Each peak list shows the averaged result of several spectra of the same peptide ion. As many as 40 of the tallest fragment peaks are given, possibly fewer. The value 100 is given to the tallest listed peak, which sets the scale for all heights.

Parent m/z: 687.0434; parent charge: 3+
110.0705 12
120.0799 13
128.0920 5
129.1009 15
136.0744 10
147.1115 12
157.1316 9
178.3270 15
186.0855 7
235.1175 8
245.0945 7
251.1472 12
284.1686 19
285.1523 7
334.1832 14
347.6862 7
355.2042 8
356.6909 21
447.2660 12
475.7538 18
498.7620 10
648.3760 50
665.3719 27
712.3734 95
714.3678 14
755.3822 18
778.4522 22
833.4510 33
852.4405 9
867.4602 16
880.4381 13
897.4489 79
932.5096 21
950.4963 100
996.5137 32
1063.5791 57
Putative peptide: VPHIFAIGDIVGQPM(ox)LAHK (very high)
Formula: C95H151N25O24S; Matched intensity: 86%; Order taken from the database: V1-H3, F5-A6, G8-D9, G12-Q13, P14-L16
Fragment matches:
imm H: 110.0705
imm F: 120.0799
y_1-H2O: 129.1009
y_1: 147.1115
int. GQ: 186.0855
int. PH: 235.1175
int. PM(ox): 245.0945
int. HI: 251.1472
y_2: 284.1686
int. VGQ: 285.1523
b_3: 334.1832
y_3: 355.2042
y_6 2+: 356.6909
b_4: 447.2660
b_9 2+: 475.7538
y_9 2+: 498.7620
y_6-CH4SO: 648.3760
b_6: 665.3719
y_6: 712.3734
b_7: 778.4522
y_8-CH4SO: 833.4510
y_8: 897.4489
y_9-CH4SO: 932.5096
b_9: 950.4963
y_9: 996.5137
b_10: 1063.5791

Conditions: Species sampled: Escherichia coli. Fragmented using HCD.